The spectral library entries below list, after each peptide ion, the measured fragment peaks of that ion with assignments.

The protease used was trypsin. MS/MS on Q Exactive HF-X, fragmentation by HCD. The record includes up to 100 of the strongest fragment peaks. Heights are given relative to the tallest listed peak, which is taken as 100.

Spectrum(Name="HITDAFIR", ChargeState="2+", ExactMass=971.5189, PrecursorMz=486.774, mz_values=[101.072, 102.057, 104.055, 110.073, 120.082, 127.088, 129.104, 130.088, 136.077, 138.068, 143.083, 147.115, 155.084, 157.099, 157.135, 172.118, 173.094, 175.122, 178.136, 183.115, 185.131, 187.073, 187.146, 191.087, 197.131, 199.075, 199.183, 200.142, 201.090, 215.142, 217.140, 219.083, 223.158, 228.137, 234.148, 240.137, 242.189, 243.137, 244.133, 244.168, 245.135, 251.153, 257.163, 260.200, 262.164, 276.105, 279.159, 289.157, 295.215, 300.160, 311.176, 318.115, 328.201, 343.205, 371.242, 372.180, 374.208, 377.154, 385.728, 387.136, 399.221, 405.149, 416.238, 442.277, 443.219, 446.266, 460.257, 465.273, 477.764, 490.234, 500.238, 506.315, 518.235, 528.277, 553.302, 557.311, 571.315, 577.308, 586.287, 599.306, 621.343, 628.337, 638.325, 642.352, 646.327, 656.331, 664.341, 681.365, 685.420, 699.376, 709.405, 711.388, 722.392, 728.414, 745.424, 747.419, 763.412, 798.445, 820.432, 835.477], intensity_values=[3, 12, 17, 54, 9, 8, 73, 14, 10, 6, 22, 28, 3, 7, 7, 3, 6, 23, 6, 3, 4, 9, 5, 23, 4, 3, 7, 10, 4, 9, 22, 11, 51, 5, 6, 6, 6, 9, 4, 5, 9, 23, 5, 39, 4, 7, 7, 3, 3, 5, 4, 12, 3, 3, 4, 5, 3, 4, 4, 4, 4, 21, 5, 4, 5, 64, 3, 4, 4, 4, 6, 20, 3, 3, 4, 55, 13, 34, 3, 4, 3, 5, 4, 5, 4, 8, 100, 12, 5, 41, 5, 6, 46, 5, 7, 4, 6, 9, 10, 19], ion=["", "", "", "immonium H", "immonium F", "", "", "", "", "", "", "", "", "", "", "", "", "y1", "", "", "", "", "", "", "", "", "", "", "", "", "", "", "a2", "", "", "", "", "", "", "", "", "b2", "", "", "", "", "", "", "", "", "y5^2+", "", "", "", "", "", "", "", "", "", "", "", "", "", "", "", "", "", "p-H2O^2+", "", "", "y4", "", "", "", "", "", "", "", "", "y5", "", "", "", "", "", "", "", "", "", "", "", "y6", "", "", "", "", "", "", "y7"])
Posterior probability: 0.99

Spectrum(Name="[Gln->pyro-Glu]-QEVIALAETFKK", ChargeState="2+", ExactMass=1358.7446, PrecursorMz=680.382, mz_values=[100.834, 102.057, 104.055, 110.073, 115.088, 120.082, 129.104, 130.088, 136.077, 143.083, 143.120, 147.115, 157.135, 159.079, 159.094, 173.095, 173.131, 175.121, 178.055, 185.131, 185.167, 187.146, 199.183, 201.126, 213.162, 215.106, 215.141, 227.178, 241.085, 244.112, 254.153, 267.152, 272.173, 275.211, 276.175, 284.200, 300.927, 312.158, 314.213, 315.147, 328.190, 340.154, 342.208, 359.245, 413.279, 417.214, 418.752, 422.282, 425.245, 441.276, 453.240, 454.254, 454.774, 462.243, 472.329, 486.266, 510.814, 523.329, 524.277, 556.392, 560.350, 587.358, 615.323, 617.375, 633.334, 634.353, 637.366, 652.375, 653.370, 660.361, 663.271, 688.408, 704.414, 705.404, 708.398, 723.413, 773.441, 775.461, 801.492, 805.459, 818.485, 836.498, 851.966, 880.406, 883.603, 889.521, 890.954, 907.535, 909.528, 918.540, 933.001, 951.443, 973.535, 975.579, 1001.612, 1020.628, 1031.614, 1046.673, 1066.473, 1145.682], intensity_values=[4, 3, 3, 4, 4, 21, 21, 8, 8, 4, 5, 18, 8, 3, 3, 4, 25, 11, 5, 10, 11, 6, 10, 20, 5, 7, 8, 6, 4, 6, 3, 6, 4, 10, 6, 4, 10, 15, 4, 3, 21, 44, 4, 3, 4, 3, 5, 6, 36, 4, 69, 11, 5, 4, 4, 4, 18, 11, 50, 5, 5, 8, 4, 12, 3, 3, 9, 16, 4, 3, 5, 23, 5, 4, 4, 66, 3, 4, 18, 12, 4, 65, 3, 5, 4, 4, 4, 100, 3, 16, 3, 3, 3, 4, 15, 15, 3, 3, 3, 3], ion=["", "immonium E", "", "", "", "immonium F", "y1-H2O", "y1-NH3", "", "", "", "y1", "IA-CO internal", "", "", "", "", "", "", "IA internal", "VI-CO internal", "", "", "", "VI internal", "", "", "", "b2", "", "", "", "", "y2", "FK internal", "VIA internal", "", "a3", "", "", "", "b3", "EVI internal", "", "", "", "y7^2+", "y3", "a4", "", "b4", "", "", "", "", "", "y9^2+", "y4", "b5", "", "y10^2+", "", "", "", "", "", "b6", "y5", "", "", "", "", "", "y6-H2O", "b7", "y6", "", "", "", "", "y7-H2O", "y7", "", "", "", "y8-H2O", "", "y8", "", "", "", "", "", "", "", "y9", "", "", "", ""])
Posterior probability: 0.90

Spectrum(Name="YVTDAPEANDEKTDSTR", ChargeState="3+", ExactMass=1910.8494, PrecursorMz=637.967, mz_values=[102.057, 110.073, 129.104, 130.088, 136.078, 147.115, 169.135, 171.115, 175.121, 187.111, 195.090, 197.131, 199.074, 201.127, 215.106, 217.085, 227.069, 227.105, 235.123, 235.147, 245.080, 257.164, 258.147, 263.142, 275.175, 288.123, 298.144, 300.920, 316.154, 326.139, 334.191, 344.148, 363.204, 364.200, 369.181, 372.679, 397.178, 412.237, 418.230, 430.194, 457.204, 465.713, 466.213, 515.247, 515.749, 516.241, 525.279, 527.218, 531.293, 540.296, 545.289, 568.768, 572.762, 573.267, 579.282, 579.820, 580.311, 588.823, 613.283, 615.366, 619.776, 620.266, 628.277, 628.779, 629.357, 629.849, 630.312, 631.960, 633.291, 672.815, 673.308, 681.818, 707.378, 717.339, 727.324, 744.350, 771.450, 774.851, 785.381, 816.369, 825.377, 828.478, 836.420, 842.353, 859.381, 874.911, 885.508, 913.397, 930.419, 942.524, 951.444, 1000.414, 1029.487, 1030.489, 1065.495, 1079.586, 1136.533, 1137.521, 1265.585, 1362.631], intensity_values=[2, 10, 5, 2, 28, 5, 3, 2, 5, 2, 4, 3, 4, 1, 1, 10, 7, 2, 3, 38, 27, 2, 3, 12, 4, 4, 11, 2, 1, 11, 6, 8, 5, 1, 2, 2, 3, 3, 2, 3, 1, 8, 9, 10, 11, 3, 2, 2, 3, 100, 9, 3, 4, 4, 3, 6, 2, 21, 2, 2, 2, 3, 15, 24, 5, 2, 2, 2, 3, 2, 3, 31, 2, 17, 2, 8, 2, 4, 2, 2, 18, 2, 3, 3, 13, 1, 6, 3, 19, 17, 2, 1, 3, 3, 3, 9, 4, 2, 2, 3], ion=["immonium E", "", "", "", "immonium Y", "", "", "", "y1", "", "", "", "", "", "", "", "", "", "", "a2", "", "", "", "b2", "", "TDA internal", "APE internal", "", "VTD internal", "", "", "", "y3", "", "APEA internal", "", "", "", "", "", "", "", "", "", "", "", "", "PEAND internal", "", "", "", "y10^2+", "", "", "y5", "", "", "", "", "", "", "", "", "", "", "", "", "p-H2O^3+", "y11^2+", "y12-H2O^2+", "y12-NH3^2+", "y12^2+", "y6", "y13^2+", "", "", "", "y14^2+", "", "y15-H2O^2+", "y15^2+", "", "y7", "", "", "y16^2+", "", "", "", "", "y8", "", "", "", "y9", "", "y10", "", "y11", "y12"])
Posterior probability: 0.99

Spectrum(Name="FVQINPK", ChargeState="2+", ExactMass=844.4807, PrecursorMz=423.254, mz_values=[101.073, 102.057, 104.055, 110.073, 120.083, 129.104, 130.067, 130.088, 132.082, 136.077, 141.068, 143.120, 147.115, 158.095, 159.061, 159.079, 159.093, 167.084, 170.062, 175.121, 184.074, 185.167, 186.090, 187.089, 197.131, 209.107, 212.106, 214.104, 219.152, 225.127, 226.158, 228.137, 230.080, 233.131, 242.100, 242.153, 244.169, 245.114, 246.185, 247.147, 249.163, 257.163, 258.164, 274.191, 279.138, 284.653, 288.207, 290.136, 291.177, 296.169, 300.941, 301.191, 308.175, 310.181, 311.176, 318.131, 327.219, 338.186, 339.168, 341.184, 350.186, 356.198, 357.126, 358.213, 360.203, 375.244, 379.239, 387.276, 401.291, 403.235, 414.218, 421.268, 431.242, 471.298, 488.324, 502.276, 511.282, 513.284, 516.321, 530.311, 568.298, 573.343, 581.348, 582.333, 583.327, 599.359, 600.282, 600.372, 602.374, 617.369, 619.326, 659.378, 676.351, 698.428, 699.444, 716.393, 732.394, 740.403, 742.386, 805.397], intensity_values=[9, 7, 19, 4, 100, 13, 4, 7, 4, 11, 4, 13, 15, 9, 10, 3, 9, 5, 5, 26, 3, 8, 4, 9, 8, 5, 5, 7, 78, 3, 5, 6, 3, 3, 3, 4, 26, 7, 3, 11, 4, 4, 4, 16, 10, 3, 18, 46, 6, 3, 3, 6, 4, 3, 3, 17, 5, 7, 4, 5, 6, 9, 4, 18, 3, 11, 3, 18, 3, 7, 3, 5, 31, 15, 3, 6, 15, 3, 10, 83, 7, 9, 12, 28, 4, 51, 3, 10, 6, 10, 4, 6, 5, 15, 4, 27, 4, 3, 3, 6], ion=["immonium Q", "", "", "", "immonium F", "y1-H2O", "", "y1-NH3", "", "", "", "", "y1", "", "", "", "", "", "", "", "", "", "", "", "", "", "", "", "a2", "", "y2-H2O", "", "", "", "", "", "y2", "", "", "b2", "", "", "", "", "", "", "", "", "", "", "", "", "", "", "", "", "", "", "", "y3-NH3", "", "QIN internal", "", "y3", "", "", "", "", "", "", "", "", "", "y4", "", "", "", "", "", "", "", "", "", "y5-NH3", "", "y5", "", "", "", "", "", "", "", "y6", "", "", "", "", "", ""])
Posterior probability: 0.99